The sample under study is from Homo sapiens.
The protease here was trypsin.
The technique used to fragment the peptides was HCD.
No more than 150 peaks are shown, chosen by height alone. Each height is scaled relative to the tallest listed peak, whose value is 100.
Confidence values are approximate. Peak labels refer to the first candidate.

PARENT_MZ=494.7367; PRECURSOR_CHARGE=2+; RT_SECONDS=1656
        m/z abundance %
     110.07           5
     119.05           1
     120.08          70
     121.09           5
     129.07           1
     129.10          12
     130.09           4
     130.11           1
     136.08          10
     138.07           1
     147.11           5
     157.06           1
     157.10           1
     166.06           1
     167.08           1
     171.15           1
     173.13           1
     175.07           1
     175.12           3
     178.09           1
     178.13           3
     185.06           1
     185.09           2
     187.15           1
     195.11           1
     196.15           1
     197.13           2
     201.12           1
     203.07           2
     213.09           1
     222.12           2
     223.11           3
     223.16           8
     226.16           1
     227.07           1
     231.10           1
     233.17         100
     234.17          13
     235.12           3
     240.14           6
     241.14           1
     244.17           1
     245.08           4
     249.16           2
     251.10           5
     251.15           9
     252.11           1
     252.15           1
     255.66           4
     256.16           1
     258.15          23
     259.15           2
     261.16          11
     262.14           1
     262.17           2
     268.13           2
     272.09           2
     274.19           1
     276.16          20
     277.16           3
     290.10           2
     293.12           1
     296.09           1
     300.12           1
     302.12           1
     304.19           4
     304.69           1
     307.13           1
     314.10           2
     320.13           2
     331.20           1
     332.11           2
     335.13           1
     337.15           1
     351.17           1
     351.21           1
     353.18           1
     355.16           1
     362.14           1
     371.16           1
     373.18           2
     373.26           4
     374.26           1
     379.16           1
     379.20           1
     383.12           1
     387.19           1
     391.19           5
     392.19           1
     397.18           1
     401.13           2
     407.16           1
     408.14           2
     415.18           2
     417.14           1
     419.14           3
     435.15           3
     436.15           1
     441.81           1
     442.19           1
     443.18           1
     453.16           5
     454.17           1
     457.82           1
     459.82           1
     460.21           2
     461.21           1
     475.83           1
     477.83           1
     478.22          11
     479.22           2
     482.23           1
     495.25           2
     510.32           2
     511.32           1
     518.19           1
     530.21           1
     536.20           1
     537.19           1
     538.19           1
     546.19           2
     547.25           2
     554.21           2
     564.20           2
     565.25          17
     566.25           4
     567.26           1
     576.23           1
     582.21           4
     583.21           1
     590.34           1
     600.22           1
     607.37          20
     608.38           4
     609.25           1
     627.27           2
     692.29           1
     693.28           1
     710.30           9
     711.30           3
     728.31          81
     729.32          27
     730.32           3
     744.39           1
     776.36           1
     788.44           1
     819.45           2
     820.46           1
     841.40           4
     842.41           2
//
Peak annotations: 233.17 is a2, 728.31 is y6, 120.08 is F immonium, 729.32 is y6+i, 258.15 is y2-18, 276.16 is y2, 565.25 is y5, 234.17 is a2+i, 129.10 is y1-18, 261.16 is b2, 478.22 is y4, 136.08 is Y immonium, 710.30 is y6-18, 391.19 is y3, 453.16 is int YSSD, 147.11 is y1, 121.09 is F immonium+i, 251.10 is int YS, 566.25 is y5+i, 841.40 is y7, 245.08 is int DE, 130.09 is y1-17, 730.32 is y6+2i, 419.14 is int SSDE, 711.30 is y6-18+i, 223.11 is int YS-28, 277.16 is y2+i, 479.22 is y4+i, 460.21 is y4-18, 332.11 is int SDE, 203.07 is int SD, 290.10 is int SSD, 259.15 is y2-18+i, 373.18 is y3-18, 272.09 is int SSD-18, 842.41 is y7+i, 314.10 is int SDE-18, 262.17 is b2+i, 392.19 is y3+i, 231.10 is y4-17^2, 130.11 is y1-18+i, 157.06 is int SS-18, 175.07 is int SS, 185.06 is int SD-18, 454.17 is int YSSD+i, 252.11 is int YS+i, 567.26 is y5+2i, 461.21 is y4-18+i, 227.07 is int DE-18
Putative peptide: FIYSSDEK
Match confidence: 99%
Chemical formula: C45H65N9O16
Monoisotopic mass: 987.4549 Da
Backbone bonds with an ion: 7 of 7
Source protein: Chorion-specific transcription factor GCMb (GCM2, O75603)
Species: Homo sapiens
Stretches of unproven order: none